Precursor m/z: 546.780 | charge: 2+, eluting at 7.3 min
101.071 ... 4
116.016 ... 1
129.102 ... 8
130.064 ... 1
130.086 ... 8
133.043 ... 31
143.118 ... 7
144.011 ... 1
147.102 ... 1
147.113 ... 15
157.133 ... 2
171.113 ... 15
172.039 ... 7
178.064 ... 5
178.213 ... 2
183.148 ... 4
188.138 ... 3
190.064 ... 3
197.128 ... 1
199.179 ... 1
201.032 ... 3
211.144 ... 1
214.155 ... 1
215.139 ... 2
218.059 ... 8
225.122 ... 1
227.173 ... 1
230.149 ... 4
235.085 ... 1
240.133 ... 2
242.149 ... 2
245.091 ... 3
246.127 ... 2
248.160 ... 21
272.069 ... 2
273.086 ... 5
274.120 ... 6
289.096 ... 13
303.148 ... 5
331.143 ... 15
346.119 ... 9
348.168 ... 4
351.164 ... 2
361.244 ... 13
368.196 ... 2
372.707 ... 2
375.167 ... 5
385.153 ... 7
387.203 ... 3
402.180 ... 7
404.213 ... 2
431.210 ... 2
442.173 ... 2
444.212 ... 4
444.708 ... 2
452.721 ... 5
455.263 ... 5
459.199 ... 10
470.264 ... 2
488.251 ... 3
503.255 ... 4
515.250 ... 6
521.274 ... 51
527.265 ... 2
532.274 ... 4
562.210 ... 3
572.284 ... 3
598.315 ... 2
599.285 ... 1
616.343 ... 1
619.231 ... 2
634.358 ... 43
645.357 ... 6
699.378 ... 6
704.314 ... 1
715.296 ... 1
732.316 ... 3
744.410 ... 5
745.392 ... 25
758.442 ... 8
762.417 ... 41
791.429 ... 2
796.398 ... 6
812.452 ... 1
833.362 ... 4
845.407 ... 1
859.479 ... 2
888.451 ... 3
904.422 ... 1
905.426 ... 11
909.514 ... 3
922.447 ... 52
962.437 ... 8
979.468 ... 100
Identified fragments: 147.11 y1 +K | 248.16 y2 +T | 361.24 y3 +L | 521.27 y4 +C(+57.02) | 634.36 y5 +I | 762.42 y6 +Q | 922.45 y7 +C(+57.02) | 979.47 y8 +G | 171.11 b2 +LG | 331.14 b3 +C(+57.02) | 459.20 b4 +Q | 572.28 b5 +I | 732.32 b6 +C(+57.02) | 845.41 b7 +L | 129.10 y1-H2O | 130.09 y1-NH3 | 230.15 y2-H2O | 616.34 y5-H2O | 744.41 y6-H2O | 745.39 y6-NH3 | 372.71 y6-H2O(2+) | 905.43 y7-NH3 | 452.72 y7-H2O(2+) | 962.44 y8-NH3 | 442.17 b4-NH3 | 715.30 b6-NH3 | 143.12 a2 | 303.15 a3 | 431.21 a4 | 190.06 internal GC(+57.02)-CO | 197.13 internal LT-H2O | 214.16 internal QI-CO | 215.14 internal LT | 218.06 internal GC(+57.02) | 242.15 internal QI | 246.13 internal IC(+57.02)-CO | 274.12 internal IC(+57.02) | 289.10 internal C(+57.02)Q | 346.12 internal GC(+57.02)Q | 375.17 internal C(+57.02)LT | 387.20 internal IC(+57.02)L | 402.18 internal C(+57.02)QI | 488.25 internal IC(+57.02)LT | 562.21 internal C(+57.02)QIC(+57.02) | 101.07 imm. Q | 133.04 imm. C(cam)
Putative peptide: LGC(+57.02)QIC(+57.02)LTK
Reliability: 0.99
Modified residues: carbamidomethylation on C3 and carbamidomethylation on C6 | Explained intensity: 80% | Bond coverage: 8 of 8 | Neutral mass: 1091.545 Da

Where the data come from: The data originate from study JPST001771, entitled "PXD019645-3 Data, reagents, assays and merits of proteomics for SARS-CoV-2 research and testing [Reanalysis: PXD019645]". Conditions of this sample: material: cells. Proteolytic enzyme: trypsin. The spectra were recorded on Orbitrap Fusion Lumos.